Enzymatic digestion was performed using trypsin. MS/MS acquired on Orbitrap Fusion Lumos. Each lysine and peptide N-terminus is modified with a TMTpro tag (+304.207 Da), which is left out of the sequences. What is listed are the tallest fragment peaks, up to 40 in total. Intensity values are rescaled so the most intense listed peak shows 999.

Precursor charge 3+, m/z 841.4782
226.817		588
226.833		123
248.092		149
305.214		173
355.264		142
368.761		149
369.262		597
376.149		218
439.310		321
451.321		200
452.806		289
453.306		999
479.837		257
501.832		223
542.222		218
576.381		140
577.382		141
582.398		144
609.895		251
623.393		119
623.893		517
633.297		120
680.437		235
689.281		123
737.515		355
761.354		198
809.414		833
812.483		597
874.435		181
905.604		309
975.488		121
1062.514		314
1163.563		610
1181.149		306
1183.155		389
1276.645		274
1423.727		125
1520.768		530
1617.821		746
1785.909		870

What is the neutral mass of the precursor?
2521.413 Da, calculated as (m/z − 1.00728) × 3.

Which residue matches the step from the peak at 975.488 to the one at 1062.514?
The two peaks differ by 87.026; this matches serine (S), residue mass 87.032.

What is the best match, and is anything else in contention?
KPAPPFITSTLQQESNR
Reliability: very strong

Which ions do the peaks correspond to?
mz,ion
305.214,whole tag
369.262,b(1)++
453.306,b(3)++
501.832,b(4)++
623.893,b(6)++
633.297,y(5)
680.437,b(7)++
737.515,b(1)
761.354,y(6)
809.414,y(14)++
874.435,y(7)
905.604,b(3)
975.488,y(8)
1062.514,y(9)
1163.563,y(10)
1276.645,y(11)
1423.727,y(12)
1520.768,y(13)
1617.821,y(14)
1785.909,y(16)